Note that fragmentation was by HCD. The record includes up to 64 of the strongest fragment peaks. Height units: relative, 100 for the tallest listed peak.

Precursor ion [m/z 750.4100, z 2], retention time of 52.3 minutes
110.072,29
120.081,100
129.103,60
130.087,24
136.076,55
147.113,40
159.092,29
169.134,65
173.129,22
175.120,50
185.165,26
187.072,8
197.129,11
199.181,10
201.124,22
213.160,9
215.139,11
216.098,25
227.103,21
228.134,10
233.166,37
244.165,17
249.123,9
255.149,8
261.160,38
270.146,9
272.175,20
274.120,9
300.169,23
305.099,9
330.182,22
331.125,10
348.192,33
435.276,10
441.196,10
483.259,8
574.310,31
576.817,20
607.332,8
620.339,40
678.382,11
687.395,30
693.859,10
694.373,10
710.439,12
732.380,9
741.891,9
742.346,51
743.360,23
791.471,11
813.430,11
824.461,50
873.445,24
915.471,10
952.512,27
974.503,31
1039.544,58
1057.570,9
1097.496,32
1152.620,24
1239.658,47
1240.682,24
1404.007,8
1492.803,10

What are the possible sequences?
LFSLSQHINWVR
Probability correct: 0.99

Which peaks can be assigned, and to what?
120.081: immonium F, 1039.544: y8+, 175.120: y1+, 824.461: y6+, 1239.658: y10+, 620.339: y10++, 261.160: b2+, 233.166: a2+, 348.192: b3+, 574.310: y4+, 687.395: y5+, 159.092: immonium W, 110.072: immonium H, 952.512: y7+, 216.098: internal SQ, 1152.620: y9+, 330.182: b3-H2O+, 201.124: internal SL, 173.129: internal SL-CO, 576.817: y9++, 813.430: b7+, 228.134: internal IN, 693.859: y11++, 741.891: prec-NH3++